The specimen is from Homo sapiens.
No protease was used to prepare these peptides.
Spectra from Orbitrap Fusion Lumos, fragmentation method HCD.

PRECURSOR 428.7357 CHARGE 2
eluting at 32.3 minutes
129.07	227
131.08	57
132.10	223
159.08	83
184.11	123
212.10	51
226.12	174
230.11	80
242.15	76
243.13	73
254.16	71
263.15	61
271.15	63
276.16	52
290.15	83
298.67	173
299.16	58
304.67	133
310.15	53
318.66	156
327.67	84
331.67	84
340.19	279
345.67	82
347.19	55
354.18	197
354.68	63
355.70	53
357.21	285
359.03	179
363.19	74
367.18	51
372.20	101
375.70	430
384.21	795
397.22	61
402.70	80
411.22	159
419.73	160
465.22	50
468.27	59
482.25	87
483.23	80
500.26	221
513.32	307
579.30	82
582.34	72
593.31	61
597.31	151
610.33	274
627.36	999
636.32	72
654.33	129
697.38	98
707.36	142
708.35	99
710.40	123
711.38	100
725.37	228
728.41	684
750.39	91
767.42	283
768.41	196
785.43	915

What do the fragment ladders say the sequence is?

The neutral mass calculated from the precursor m/z 428.7357 and charge 2+ is 855.457 Da.

y ions in order from the C-terminus, measured from water plus a proton (19.018):
y1 132.10: +113.08 = L/I
y3 357.21: +225.11 = a gap (could be P + Q, in either order)
y4 513.32: +156.11 = R
y5 627.36: +114.04 = N
y6 728.41: +101.05 = T
y7 785.43: +57.02 = G
Step from the final y ion to the whole peptide (MH+): 71.03 = A

Reading from the N-terminal end, the b series starts at a proton (1.007):
b ion 129.07: +128.06 = a gap (could be Q, or A + G, in either order)
b ion 230.11: +101.04 = T
b ion 500.26: +270.15 = a gap (could be N + R, in either order)
b ion 597.31: +97.05 = P
b ion 725.37: +128.06 = Q
Delta (MH+ - H2O - last b): 113.08 = L/I

The peptide matched here is AGTNRPQL; its mass is calculated as 855.456 Da. Note that the steps do not separate L from I.

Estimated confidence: 0.99
Peak annotations: y1 = 132.10 | y3 = 357.21 | y4 = 513.32 | y5 = 627.36 | y6 = 728.41 | y7 = 785.43 | b2 = 129.07 | b3 = 230.11 | b5 = 500.26 | b6 = 597.31 | b6 2+ = 299.16 | b7 = 725.37 | b7 2+ = 363.19 | y2-H2O = 242.15 | y2-NH3 = 243.13 | y3-NH3 = 340.19 | y5-NH3 = 610.33 | y6-H2O = 710.40 | y6-NH3 = 711.38 | y6-H2O 2+ = 355.70 | y7-H2O = 767.42 | y7-NH3 = 768.41 | y7-H2O 2+ = 384.21 | b3-H2O = 212.10 | b5-H2O = 482.25 | b5-NH3 = 483.23 | b6-H2O = 579.30 | b6-H2O 2+ = 290.15 | b7-H2O = 707.36 | b7-NH3 = 708.35 | b7-H2O 2+ = 354.18 | b7-NH3 2+ = 354.68 | a7 = 697.38 | parent-H2O 2+ = 419.73 | internal GT-CO = 131.08 | internal GT = 159.08 | internal PQ = 226.12 | internal RP = 254.16 | internal NR = 271.15 | internal TNR = 372.20